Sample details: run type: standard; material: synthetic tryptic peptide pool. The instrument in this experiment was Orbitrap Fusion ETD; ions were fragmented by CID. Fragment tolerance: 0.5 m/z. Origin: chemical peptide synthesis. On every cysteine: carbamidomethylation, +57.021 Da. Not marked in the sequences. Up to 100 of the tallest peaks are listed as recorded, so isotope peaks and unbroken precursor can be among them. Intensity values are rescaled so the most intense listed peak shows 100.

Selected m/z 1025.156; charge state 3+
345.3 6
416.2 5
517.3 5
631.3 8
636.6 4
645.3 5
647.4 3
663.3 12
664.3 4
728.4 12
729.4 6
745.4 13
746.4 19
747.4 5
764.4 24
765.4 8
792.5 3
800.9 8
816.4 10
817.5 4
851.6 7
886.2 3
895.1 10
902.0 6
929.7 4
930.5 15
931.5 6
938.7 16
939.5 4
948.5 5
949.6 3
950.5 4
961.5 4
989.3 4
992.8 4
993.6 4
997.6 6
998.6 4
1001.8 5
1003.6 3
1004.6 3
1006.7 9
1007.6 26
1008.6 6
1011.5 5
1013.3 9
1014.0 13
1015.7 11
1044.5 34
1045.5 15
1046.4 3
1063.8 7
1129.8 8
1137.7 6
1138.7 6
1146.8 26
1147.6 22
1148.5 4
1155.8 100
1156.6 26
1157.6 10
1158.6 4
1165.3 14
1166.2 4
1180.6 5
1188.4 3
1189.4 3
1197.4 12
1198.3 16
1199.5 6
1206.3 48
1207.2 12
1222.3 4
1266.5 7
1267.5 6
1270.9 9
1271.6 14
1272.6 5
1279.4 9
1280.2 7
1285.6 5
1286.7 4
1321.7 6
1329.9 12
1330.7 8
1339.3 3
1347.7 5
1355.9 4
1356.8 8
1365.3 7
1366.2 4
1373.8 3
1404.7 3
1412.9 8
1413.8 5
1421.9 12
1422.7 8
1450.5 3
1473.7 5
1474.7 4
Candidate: LVDSTFTPSSYSSTGSNANINNANNTALGR
Estimated probability: 99%
Monoisotopic mass: 3072.4384 Da
Share of listed intensity explained: 55%
Bonds covered: 19 of 29
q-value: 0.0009
Measured neutral mass: 3072.446 Da
Order not fixed by the main ion series: L1-D3, S4-F6, P8-S9, S10-Y11, G15-A18, G29-R30
Ion assignments: 345.3 y(3), 416.2 y(4), 517.3 y(5), 631.3 y(6), 645.3 b(6)-H2O, 663.3 b(6), 664.3 b(6) iso1, 745.4 y(7), 746.4 b(7)-H2O, 747.4 b(7)-H2O iso1, 764.4 b(7), 765.4 b(7) iso1, 816.4 y(8), 817.5 y(8) iso1, 851.6 y(17) 2+, 895.1 y(18) 2+, 930.5 y(9), 931.5 y(9) iso1, 938.7 y(19) 2+, 948.5 b(9), 949.6 b(9) iso1, 1006.7 b(20)-H2O 2+, 1015.7 b(20) 2+, 1044.5 y(10), 1045.5 y(10) iso1, 1155.8 y(23) 2+, 1157.6 y(11), 1158.6 y(11) iso1, 1165.3 b(23) 2+, 1180.6 b(11)-H2O, 1206.3 y(24) 2+, 1271.6 y(12), 1272.6 y(12) iso1, 1279.4 b(25) 2+ or y(25) 2+, 1285.6 b(12), 1286.7 b(12) iso1, 1329.9 b(26) 2+ or y(26) 2+, 1373.8 y(27) 2+, 1421.9 b(28) 2+, 1473.7 b(14), 1474.7 b(14) iso1